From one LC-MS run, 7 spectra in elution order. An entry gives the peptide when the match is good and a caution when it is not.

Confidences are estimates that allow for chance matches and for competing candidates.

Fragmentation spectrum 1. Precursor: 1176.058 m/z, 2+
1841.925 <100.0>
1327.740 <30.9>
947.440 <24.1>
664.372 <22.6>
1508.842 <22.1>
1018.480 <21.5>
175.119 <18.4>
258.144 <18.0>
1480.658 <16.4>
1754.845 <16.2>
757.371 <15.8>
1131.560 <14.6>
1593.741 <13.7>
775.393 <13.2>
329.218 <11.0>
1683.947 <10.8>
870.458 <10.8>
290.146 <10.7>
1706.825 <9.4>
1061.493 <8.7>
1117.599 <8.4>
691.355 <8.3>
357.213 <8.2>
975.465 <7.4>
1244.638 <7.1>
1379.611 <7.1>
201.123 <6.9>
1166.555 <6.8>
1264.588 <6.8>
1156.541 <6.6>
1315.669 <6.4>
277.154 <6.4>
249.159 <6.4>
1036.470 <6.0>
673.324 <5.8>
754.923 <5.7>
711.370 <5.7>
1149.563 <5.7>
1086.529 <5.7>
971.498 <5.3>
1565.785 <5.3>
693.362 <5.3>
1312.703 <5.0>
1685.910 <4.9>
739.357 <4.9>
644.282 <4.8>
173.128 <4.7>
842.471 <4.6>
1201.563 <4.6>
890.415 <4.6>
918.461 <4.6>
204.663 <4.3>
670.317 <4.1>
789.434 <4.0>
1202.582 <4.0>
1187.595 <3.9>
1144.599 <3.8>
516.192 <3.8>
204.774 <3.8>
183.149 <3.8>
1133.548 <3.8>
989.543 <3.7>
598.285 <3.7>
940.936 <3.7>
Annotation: 175.12 [y1+ +R]; 691.36 [y6+]; 1036.47 [y9+ +TED]; 1149.56 [y10+ +I]; 1264.59 [y11+ +D]; 1379.61 [y12+ +D]; 1480.66 [y13+ +T]; 1593.74 [y14+ +L]; 1706.83 [y15+ +L]; 1061.49 [y19++]; 516.19 [b5+]; 644.28 [b6+ +K]; 757.37 [b7+ +L]; 870.46 [b8+ +L]; 971.50 [b9+ +T]; 1086.53 [b10+ +D]; 1201.56 [b11+ +D]; 739.36 [b7-H2O+]; 201.12 [a2+]; 258.14 [a3+]; 1166.56 [prec-H2O++]; 357.21 [internal-DKL]
Proposed sequence: LDGDDKLLTDDITEDALNSMR as its M+1 isotope
Certainty: confident, 99%
Runners-up: -
Mods: none; Elemental formula: C96H160N26O40S; Backbone bonds with an ion: 11 of 20

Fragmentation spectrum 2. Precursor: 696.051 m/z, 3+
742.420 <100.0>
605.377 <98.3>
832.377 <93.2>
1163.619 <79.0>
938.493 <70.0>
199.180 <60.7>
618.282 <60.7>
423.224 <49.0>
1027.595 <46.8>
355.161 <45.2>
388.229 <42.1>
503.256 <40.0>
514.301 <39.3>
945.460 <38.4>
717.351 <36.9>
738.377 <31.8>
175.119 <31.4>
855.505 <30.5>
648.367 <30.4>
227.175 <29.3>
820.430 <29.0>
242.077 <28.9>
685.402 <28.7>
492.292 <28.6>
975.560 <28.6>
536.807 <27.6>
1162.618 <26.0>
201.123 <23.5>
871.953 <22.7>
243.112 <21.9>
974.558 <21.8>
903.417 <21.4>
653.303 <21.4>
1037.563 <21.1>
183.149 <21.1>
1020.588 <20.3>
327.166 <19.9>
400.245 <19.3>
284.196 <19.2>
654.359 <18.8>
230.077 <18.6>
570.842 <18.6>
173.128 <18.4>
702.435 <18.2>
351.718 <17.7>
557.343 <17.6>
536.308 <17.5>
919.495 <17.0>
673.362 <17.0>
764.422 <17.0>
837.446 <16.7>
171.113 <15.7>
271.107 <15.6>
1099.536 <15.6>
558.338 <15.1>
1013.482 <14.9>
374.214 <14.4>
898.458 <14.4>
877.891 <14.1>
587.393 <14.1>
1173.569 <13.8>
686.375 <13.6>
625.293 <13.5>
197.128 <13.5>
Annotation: 175.12 [y1+ +R]; 388.23 [y4+ +GVG]; 503.26 [y5+ +N(+0.98)]; 618.28 [y6+ +D]; 717.35 [y7+ +V]; 832.38 [y8+ +D]; 945.46 [y9+ +L]; 1173.57 [y11+ +DI]; 171.11 [b2+ +GL]; 492.29 [b5+ +HAL]; 605.38 [b6+ +L]; 702.44 [b7+ +P]; 351.72 [b7++]; 400.25 [b8++ +P]; 1027.60 [b10+ +ID]; 514.30 [b10++]; 570.84 [b11++ +I]; 423.22 [internal-PPID]; 536.31 [internal-PPIDI]
Proposed sequence: GLHALLPPIDILDVDN(+0.98)GVGR as its M+1 isotope
Certainty: leaning, 75%
Runners-up: -

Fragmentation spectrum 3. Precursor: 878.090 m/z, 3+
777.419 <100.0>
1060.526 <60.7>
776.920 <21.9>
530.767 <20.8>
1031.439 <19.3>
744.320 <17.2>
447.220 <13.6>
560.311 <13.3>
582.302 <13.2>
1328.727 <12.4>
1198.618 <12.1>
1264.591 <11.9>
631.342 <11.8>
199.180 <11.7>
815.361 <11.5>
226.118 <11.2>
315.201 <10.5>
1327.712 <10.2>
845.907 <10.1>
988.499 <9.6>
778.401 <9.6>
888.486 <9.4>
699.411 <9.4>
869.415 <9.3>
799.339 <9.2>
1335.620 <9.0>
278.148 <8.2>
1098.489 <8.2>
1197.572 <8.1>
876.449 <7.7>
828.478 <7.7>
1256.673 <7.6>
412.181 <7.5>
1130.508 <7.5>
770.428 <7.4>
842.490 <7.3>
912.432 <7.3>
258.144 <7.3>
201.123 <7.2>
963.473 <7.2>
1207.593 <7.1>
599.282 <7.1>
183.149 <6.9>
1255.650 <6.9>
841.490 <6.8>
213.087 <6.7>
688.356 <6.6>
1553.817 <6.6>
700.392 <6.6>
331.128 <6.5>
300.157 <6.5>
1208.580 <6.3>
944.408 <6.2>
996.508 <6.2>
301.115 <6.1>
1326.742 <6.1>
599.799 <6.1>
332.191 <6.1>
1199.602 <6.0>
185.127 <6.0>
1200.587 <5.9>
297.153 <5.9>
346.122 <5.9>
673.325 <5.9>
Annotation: 876.45 [y8+]; 963.47 [y9+ +S]; 1060.53 [y10+ +P]; 530.77 [y10++]; 1264.59 [y12+ +GM(+15.99)]; 1335.62 [y13+ +A]; 346.12 [b3+ +TED]; 799.34 [b7+]; 912.43 [b8+ +I]; 1098.49 [b10+ +AD]; 1197.57 [b11+ +V]; 1200.59 [y12-CH4SO+]; 213.09 [b2-H2O+]; 300.16 [internal-IAD]
Proposed sequence: TEDPDQIIADVVAGM(+15.99)PSGTDLSVER as its M+1 isotope
Certainty: fairly confident, 90%
Runners-up: -
Mods: oxidation on M15; Elemental formula: C109H179N29O44S; Backbone bonds with an ion: 10 of 24

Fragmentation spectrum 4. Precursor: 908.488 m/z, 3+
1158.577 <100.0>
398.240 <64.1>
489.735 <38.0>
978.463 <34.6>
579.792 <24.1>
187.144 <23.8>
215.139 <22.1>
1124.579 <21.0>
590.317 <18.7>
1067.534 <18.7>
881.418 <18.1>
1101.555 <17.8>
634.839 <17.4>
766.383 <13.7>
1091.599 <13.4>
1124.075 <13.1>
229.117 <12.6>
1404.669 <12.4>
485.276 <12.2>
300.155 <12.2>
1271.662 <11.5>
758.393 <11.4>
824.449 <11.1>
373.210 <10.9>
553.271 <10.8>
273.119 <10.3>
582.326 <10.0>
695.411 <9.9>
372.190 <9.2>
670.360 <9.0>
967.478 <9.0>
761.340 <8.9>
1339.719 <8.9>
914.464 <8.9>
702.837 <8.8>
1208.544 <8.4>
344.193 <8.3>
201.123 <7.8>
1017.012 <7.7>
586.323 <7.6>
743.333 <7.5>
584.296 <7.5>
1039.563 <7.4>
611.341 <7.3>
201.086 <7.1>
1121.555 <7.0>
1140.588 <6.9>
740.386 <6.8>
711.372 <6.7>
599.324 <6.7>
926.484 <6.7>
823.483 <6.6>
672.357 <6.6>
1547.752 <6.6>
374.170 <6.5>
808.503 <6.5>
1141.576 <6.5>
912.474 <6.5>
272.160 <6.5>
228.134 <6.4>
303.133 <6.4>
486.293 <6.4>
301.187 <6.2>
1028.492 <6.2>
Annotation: no assignments
Proposed sequence: unidentified

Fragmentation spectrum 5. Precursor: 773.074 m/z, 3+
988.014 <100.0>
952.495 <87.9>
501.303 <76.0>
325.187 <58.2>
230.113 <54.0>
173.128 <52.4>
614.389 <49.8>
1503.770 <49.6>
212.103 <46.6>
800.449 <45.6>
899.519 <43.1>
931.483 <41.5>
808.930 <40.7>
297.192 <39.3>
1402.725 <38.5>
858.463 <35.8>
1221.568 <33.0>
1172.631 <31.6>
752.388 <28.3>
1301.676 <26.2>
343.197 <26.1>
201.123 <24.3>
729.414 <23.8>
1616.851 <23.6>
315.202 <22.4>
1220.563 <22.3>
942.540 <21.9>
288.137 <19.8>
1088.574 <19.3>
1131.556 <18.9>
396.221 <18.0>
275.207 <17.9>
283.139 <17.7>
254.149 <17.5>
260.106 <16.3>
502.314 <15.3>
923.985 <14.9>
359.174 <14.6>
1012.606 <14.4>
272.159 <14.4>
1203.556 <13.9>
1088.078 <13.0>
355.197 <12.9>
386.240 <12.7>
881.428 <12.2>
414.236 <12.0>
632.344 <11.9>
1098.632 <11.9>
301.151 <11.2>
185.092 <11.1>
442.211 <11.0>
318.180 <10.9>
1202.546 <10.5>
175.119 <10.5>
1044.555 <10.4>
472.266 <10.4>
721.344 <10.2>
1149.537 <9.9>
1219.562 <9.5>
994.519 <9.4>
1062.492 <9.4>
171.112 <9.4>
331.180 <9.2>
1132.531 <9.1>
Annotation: 275.21 [y2+ +KK]; 501.30 [y4+ +PE]; 614.39 [y5+ +L]; 729.41 [y6+ +D]; 800.45 [y7+ +A]; 899.52 [y8+ +V]; 1012.61 [y9+ +I]; 1172.63 [y10+ +C(+57.02)]; 1301.68 [y11+ +E]; 1402.73 [y12+ +T]; 1503.77 [y13+ +T]; 752.39 [y13++]; 1616.85 [y14+ +L]; 808.93 [y14++]; 858.46 [y15++ +V]; 923.99 [y16++ +M]; 952.50 [y17++ +G]; 988.01 [y18++ +A]; 1044.56 [y19++ +I]; 1088.08 [y20++ +S]; 230.11 [b3+ +AAS]; 343.20 [b4+ +I]; 414.24 [b5+ +A]; 386.24 [y3-H2O+]; 212.10 [b3-H2O+]; 325.19 [b4-H2O+]; 396.22 [b5-H2O+]; 315.20 [a4+]; 171.11 [internal-VA]; 173.13 [internal-SI-CO]; 201.12 [internal-SI]; 254.15 [internal-ASI-H2O]; 260.11 [internal-AGM]; 272.16 [internal-ASI]; 288.14 [internal-GMV]; 355.20 [internal-PEK]; 359.17 [internal-AGMV]; 1088.57 [y20++ isotope]
Proposed sequence: AASIAGMVLTTEC(+57.02)IVADLPEKK
Certainty: confident, 99%
Runners-up: -
Mods: carbamidomethylation on C13; Elemental formula: C100H173N25O33S2; Backbone bonds with an ion: 18 of 21

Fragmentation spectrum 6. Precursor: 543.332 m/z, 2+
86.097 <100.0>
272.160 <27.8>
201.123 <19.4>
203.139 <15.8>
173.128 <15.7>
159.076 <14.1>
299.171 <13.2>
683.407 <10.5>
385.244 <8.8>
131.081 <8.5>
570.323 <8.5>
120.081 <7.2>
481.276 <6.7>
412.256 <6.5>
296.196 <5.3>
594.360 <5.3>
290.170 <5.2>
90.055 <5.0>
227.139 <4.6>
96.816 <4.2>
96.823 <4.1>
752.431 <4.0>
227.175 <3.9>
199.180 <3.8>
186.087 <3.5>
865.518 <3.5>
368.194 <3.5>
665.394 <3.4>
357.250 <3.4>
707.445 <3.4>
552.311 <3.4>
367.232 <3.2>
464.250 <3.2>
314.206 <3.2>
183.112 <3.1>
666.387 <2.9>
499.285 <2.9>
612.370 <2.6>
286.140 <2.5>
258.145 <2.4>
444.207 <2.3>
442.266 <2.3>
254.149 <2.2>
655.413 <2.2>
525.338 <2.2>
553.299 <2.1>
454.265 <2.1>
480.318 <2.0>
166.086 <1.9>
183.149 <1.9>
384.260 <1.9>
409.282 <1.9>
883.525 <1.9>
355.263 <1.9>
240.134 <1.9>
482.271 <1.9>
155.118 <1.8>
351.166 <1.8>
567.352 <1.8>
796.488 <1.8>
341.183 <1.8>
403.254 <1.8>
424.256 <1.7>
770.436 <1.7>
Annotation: 90.06 [y1+ +A]; 203.14 [y2+ +L]; 290.17 [y3+ +S]; 403.25 [y4+ +L]; 159.08 [b2+ +SA]; 272.16 [b3+ +L]; 385.24 [b4+ +I]; 442.27 [b5+ +G]; 570.32 [b6+ +Q]; 683.41 [b7+ +L]; 796.49 [b8+ +L]; 883.53 [b9+ +S]; 254.15 [b3-H2O+]; 367.23 [b4-H2O+]; 424.26 [b5-H2O+]; 552.31 [b6-H2O+]; 553.30 [b6-NH3+]; 665.39 [b7-H2O+]; 666.39 [b7-NH3+]; 865.52 [b9-H2O+]; 131.08 [a2+]; 357.25 [a4+]; 655.41 [a7+]; 173.13 [internal-LS-CO]; 183.11 [internal-LS-H2O]; 186.09 [internal-GQ]; 199.18 [internal-LI-CO]; 201.12 [internal-LS]; 227.18 [internal-LI]; 296.20 [internal-LLS-H2O]; 299.17 [internal-IGQ]; 314.21 [internal-LLS]; 412.26 [internal-LIGQ]; 86.10 [immonium L/I]
Proposed sequence: SALIGQLLSLA
Certainty: confident, 99%
Runners-up: -
Mods: none; Elemental formula: C49H88N12O15; Backbone bonds with an ion: 9 of 10

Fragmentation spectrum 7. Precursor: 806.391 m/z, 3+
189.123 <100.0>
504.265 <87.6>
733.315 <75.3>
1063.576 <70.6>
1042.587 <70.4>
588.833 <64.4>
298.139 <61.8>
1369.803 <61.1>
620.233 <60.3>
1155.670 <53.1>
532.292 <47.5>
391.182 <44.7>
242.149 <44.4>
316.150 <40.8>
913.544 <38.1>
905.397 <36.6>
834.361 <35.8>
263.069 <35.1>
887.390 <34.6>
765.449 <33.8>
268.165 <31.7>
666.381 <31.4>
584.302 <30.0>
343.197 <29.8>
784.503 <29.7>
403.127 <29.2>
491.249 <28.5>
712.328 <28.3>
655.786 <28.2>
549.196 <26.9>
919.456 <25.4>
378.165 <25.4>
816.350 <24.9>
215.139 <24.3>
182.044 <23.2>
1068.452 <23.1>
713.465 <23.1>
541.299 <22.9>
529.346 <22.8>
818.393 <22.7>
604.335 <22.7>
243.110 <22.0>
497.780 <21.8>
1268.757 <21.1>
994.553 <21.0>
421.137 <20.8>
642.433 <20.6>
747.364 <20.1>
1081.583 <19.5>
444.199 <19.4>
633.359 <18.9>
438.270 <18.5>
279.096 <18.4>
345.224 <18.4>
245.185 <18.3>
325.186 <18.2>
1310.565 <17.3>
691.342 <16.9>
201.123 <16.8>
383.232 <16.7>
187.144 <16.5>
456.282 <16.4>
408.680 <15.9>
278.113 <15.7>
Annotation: 189.12 [y2+ +LG]; 391.18 [y4+ +N(+0.98)S]; 504.27 [y5+ +I]; 263.07 [b2+ +DM(+15.99)]; 421.14 [b4+ +SA]; 549.20 [b5+ +Q]; 620.23 [b6+ +A]; 733.32 [b7+ +L]; 834.36 [b8+ +T]; 905.40 [b9+ +A]; 1310.57 [b12+ +YNQ]; 403.13 [b4-H2O+]; 816.35 [b8-H2O+]; 887.39 [b9-H2O+]; 298.14 [internal-IN(+0.98)S-H2O]; 316.15 [internal-IN(+0.98)S]; 378.17 [internal-DYV]; 491.25 [internal-LDYV]
Proposed sequence: DM(+15.99)SAQALTAYNQLLDYVIN(+0.98)SLG
Certainty: fairly confident, 95%
Runners-up: -
Mods: oxidation on M2 and deamidation on N19; Elemental formula: C105H165N25O38S; Backbone bonds with an ion: 11 of 21

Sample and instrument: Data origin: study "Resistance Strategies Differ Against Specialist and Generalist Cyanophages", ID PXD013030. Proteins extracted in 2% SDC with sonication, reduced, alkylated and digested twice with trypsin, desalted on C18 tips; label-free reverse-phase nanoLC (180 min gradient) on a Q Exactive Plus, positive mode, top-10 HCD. Experimental condition: organism: Synechococcus; treatment: uninfected. The enzyme used for digestion was trypsin. MS2 fragmentation method: HCD.